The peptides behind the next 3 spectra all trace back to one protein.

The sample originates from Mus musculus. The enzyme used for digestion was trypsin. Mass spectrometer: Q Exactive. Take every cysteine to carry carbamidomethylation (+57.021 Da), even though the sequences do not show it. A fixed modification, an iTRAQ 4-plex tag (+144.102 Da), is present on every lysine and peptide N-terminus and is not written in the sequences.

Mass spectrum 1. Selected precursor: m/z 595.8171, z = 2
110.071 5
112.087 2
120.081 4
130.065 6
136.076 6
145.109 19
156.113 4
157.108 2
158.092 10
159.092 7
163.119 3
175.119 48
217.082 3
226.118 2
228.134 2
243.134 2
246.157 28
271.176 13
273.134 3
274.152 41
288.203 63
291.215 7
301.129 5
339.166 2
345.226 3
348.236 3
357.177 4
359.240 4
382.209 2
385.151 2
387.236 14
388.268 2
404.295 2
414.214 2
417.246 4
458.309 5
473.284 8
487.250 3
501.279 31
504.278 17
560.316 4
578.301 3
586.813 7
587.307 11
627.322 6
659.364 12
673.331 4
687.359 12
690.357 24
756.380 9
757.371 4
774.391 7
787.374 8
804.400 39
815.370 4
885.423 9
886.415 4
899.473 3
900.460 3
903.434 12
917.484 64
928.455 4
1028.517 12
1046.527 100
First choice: ELNWSELR [99%]
What each peak is:
112.087  immonium R-NH3
145.109  intact tag
157.108  y1-H2O
158.092  y1-NH3
159.092  immonium W
175.119  y1
217.082  SE internal
228.134  LN internal
243.134  EL internal
246.157  a1
271.176  y2-NH3
273.134  NW-CO internal
274.152  b1
288.203  y2
301.129  NW internal
359.240  a2
387.236  b2
414.214  LNW internal
417.246  y3
473.284  a3
487.250  y4-NH3
501.279  b3
504.278  y4
586.813  precursor-H2O++
587.307  precursor-NH3++
659.364  a4
673.331  y5-NH3
687.359  b4
690.357  y5
756.380  b5-H2O
757.371  b5-NH3
774.391  b5
787.374  y6-NH3
804.400  y6
885.423  b6-H2O
886.415  b6-NH3
899.473  y7-H2O
900.460  y7-NH3
903.434  b6
917.484  y7

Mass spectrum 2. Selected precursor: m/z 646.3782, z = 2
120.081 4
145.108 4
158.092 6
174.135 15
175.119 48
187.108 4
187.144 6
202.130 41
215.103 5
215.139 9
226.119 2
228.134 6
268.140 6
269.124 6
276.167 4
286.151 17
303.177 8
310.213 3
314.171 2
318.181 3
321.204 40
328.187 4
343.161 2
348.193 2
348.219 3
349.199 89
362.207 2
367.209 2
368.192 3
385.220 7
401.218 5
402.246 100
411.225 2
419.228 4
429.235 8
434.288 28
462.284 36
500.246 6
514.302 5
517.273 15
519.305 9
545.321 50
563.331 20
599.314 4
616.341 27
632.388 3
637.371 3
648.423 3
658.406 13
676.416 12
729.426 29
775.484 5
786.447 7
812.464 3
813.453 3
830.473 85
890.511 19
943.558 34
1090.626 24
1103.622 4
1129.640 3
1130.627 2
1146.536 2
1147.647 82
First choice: GFITIVDVQR [99%]
What each peak is:
120.081  immonium F
145.108  intact tag
158.092  y1-NH3
174.135  a1
175.119  y1
187.108  VD-CO internal
187.144  IT-CO internal
202.130  b1
215.103  VD internal
215.139  IT internal
228.134  VQ internal
286.151  y2-NH3
303.177  y2
314.171  VDV internal
321.204  a2
328.187  IVD internal
343.161  DVQ internal
349.199  b2
362.207  FIT internal
385.220  y3-NH3
402.246  y3
429.235  TIVD internal
434.288  a3
462.284  b3
500.246  y4-NH3
517.273  y4
545.321  b4-H2O
563.331  b4
599.314  y5-NH3
616.341  y5
637.371  precursor-H2O++
648.423  a5
658.406  b5-H2O
676.416  b5
729.426  y6
775.484  b6
812.464  y7-H2O
813.453  y7-NH3
830.473  y7
890.511  b7
943.558  y8
1090.626  y9

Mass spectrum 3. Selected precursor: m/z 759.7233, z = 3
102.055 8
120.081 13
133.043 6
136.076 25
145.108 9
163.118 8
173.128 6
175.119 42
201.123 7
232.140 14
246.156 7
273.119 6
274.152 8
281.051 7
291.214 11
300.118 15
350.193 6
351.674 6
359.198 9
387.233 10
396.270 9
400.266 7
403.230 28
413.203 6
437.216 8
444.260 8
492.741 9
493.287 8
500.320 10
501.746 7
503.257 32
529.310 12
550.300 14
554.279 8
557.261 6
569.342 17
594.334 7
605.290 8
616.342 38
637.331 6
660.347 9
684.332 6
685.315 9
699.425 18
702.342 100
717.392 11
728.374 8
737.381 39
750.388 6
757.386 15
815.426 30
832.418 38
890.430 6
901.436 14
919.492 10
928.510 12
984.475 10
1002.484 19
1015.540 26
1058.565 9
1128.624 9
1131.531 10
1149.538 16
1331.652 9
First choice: TEQLTDSTEISLLPSDIDR [99%]
What each peak is:
102.055  immonium E
145.108  intact tag
173.128  IS-CO internal
175.119  y1
201.123  IS internal
246.156  b1
273.119  y2-NH3
300.118  PSD internal
351.674  y6++
403.230  y3
413.203  LPSD internal
503.257  b3
605.290  y5
616.342  b4
684.332  y6-H2O
685.315  y6-NH3
702.342  y6
717.392  b5
815.426  y7
832.418  b6
901.436  b7-H2O
928.510  y8
1002.484  b8-H2O
1015.540  y9
1128.624  y10
1131.531  b9-H2O
1149.538  b9
1331.652  b11-H2O

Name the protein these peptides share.
Glycerol-3-phosphate dehydrogenase, mitochondrial (Gpd2, Q64521).

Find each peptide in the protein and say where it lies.
ELNWSELR (580-587), TEQLTDSTEISLLPSDIDR (609-627), GFITIVDVQR (641-650).

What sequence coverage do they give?
They cover 5% of the protein, 37 of its 727 residues.